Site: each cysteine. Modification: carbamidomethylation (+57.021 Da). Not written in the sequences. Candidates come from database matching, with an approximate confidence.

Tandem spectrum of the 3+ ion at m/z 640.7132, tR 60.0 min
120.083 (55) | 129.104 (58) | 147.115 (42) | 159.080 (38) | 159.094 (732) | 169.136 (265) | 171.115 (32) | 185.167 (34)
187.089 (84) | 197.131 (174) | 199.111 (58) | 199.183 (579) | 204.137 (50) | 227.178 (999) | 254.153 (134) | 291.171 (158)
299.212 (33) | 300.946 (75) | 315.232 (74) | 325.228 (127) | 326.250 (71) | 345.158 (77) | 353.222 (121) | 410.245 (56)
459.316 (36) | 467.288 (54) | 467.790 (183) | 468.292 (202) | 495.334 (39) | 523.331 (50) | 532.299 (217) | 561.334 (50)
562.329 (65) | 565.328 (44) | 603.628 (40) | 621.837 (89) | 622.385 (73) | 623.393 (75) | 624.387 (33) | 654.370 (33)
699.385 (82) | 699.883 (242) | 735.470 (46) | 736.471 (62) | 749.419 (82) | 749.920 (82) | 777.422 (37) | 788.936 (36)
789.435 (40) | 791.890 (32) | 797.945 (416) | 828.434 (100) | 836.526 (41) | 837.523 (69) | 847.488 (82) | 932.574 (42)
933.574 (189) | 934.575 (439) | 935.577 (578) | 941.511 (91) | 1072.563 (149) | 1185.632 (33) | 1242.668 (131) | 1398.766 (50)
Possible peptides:
* ILVPVGVGIMIEHSAISGK, confident, 99%
Elemental formula: C87H150N22O24S; Precursor mass error: +13.7 ppm; Backbone bonds with an ion: 14 of 18; From protein: Cell wall-active antibiotics response protein LiaF (liaF, A0AAW9JUN5); Residues: 184-202; Neutral mass: 1919.118 Da
Interpreted peaks: [(147.115, "y1"), (204.137, "y2"), (291.171, "y3"), (562.329, "y6"), (699.385, "y7"), (828.434, "y8"), (941.511, "y9"), (1072.563, "y10"), (1185.632, "y11"), (1242.668, "y12"), (621.837, "y12^2"), (1398.766, "y14"), (699.883, "y14^2"), (749.419, "y15^2"), (797.945, "y16^2"), (532.299, "y16^3"), (847.488, "y17^2"), (227.178, "b2"), (326.250, "b3"), (129.104, "y1-H2O"), (788.936, "y16-H2O^2"), (789.435, "y16-NH3^2"), (199.183, "a2"), (159.080, "SA internal"), (169.136, "VP-CO internal"), (171.115, "GI internal"), (197.131, "VP internal"), (254.153, "PVG internal"), (353.222, "VPVG internal"), (410.245, "PVGVG internal"), (523.331, "PVGVGI internal"), (749.920, "y15^2 13C")]

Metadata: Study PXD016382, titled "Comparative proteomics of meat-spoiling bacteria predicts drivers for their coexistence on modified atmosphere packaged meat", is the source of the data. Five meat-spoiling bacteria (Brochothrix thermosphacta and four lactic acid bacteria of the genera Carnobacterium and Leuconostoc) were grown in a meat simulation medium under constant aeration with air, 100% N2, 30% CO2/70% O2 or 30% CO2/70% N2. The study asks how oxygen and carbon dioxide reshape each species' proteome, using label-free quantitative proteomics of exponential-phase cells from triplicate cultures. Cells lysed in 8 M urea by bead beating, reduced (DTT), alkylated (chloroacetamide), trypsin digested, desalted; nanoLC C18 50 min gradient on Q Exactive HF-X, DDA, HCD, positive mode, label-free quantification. Experimental condition: material: bacterial cells; medium: meat simulation medium; time: exponential growth phase. The peptides result from digestion with trypsin. The measurements used Q Exactive HF-X as the mass spectrometer and HCD for fragmentation.